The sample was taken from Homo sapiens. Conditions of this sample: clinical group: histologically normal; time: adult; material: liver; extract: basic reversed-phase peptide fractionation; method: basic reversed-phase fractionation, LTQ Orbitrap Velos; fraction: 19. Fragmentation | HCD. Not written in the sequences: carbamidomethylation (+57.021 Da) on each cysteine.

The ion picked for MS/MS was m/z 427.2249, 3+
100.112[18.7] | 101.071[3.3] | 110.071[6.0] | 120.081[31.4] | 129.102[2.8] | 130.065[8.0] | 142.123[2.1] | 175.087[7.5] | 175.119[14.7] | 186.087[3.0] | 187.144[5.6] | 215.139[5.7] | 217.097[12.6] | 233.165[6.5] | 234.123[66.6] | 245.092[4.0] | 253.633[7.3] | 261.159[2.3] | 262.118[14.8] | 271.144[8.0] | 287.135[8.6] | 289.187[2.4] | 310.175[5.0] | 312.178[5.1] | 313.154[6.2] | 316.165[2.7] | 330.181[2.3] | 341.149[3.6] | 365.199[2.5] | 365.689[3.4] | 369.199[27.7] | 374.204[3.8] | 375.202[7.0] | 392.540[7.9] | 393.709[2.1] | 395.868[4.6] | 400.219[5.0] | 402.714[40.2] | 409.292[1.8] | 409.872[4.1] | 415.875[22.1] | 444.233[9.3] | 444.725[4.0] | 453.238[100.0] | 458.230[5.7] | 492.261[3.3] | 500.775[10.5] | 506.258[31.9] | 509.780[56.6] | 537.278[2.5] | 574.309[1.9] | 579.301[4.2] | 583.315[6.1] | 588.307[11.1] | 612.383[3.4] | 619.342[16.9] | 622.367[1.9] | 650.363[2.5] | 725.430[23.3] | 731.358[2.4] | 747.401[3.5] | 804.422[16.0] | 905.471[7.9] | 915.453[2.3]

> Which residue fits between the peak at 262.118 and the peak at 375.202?
The residue matching the gap of 113.084 is leucine or isoleucine (L/I), residue mass 113.084.

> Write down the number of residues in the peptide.
Residues: 11.

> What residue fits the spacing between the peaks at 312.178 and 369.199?
Gap 57.021: glycine (G), residue mass 57.021.

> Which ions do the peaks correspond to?
  453.238 y(8)++
  234.123 a(2)+
  509.780 y(9)++
  402.714 y(7)++
  506.258 y(4)+
  120.081 imm F
  369.199 y(3)+
  619.342 y(5)+
  804.422 y(7)+
  262.118 b(2)+
  175.119 y(1)+
  500.775 y(9)-H2O++
  444.233 y(8)-H2O++
  287.135 TGQ internal
  905.471 y(8)+
  253.633 y(4)++
  375.202 b(3)+
  233.165 FL-CO internal
  583.315 y(10)++
  110.071 imm H
  215.139 LT internal
  187.144 LT-CO internal
  312.178 y(2)+
  400.219 LTGQ internal
  310.175 y(5)++
  245.092 b(2)-NH3+
  444.725 y(8)-NH3++
  374.204 y(6)++
  747.401 y(6)+
  365.689 y(6)-NH3++
  101.071 imm Q
  186.087 GQ internal
  261.159 FL internal
  574.309 y(10)-H2O++

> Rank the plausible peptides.
NFLTGQLHGHR, probability 99%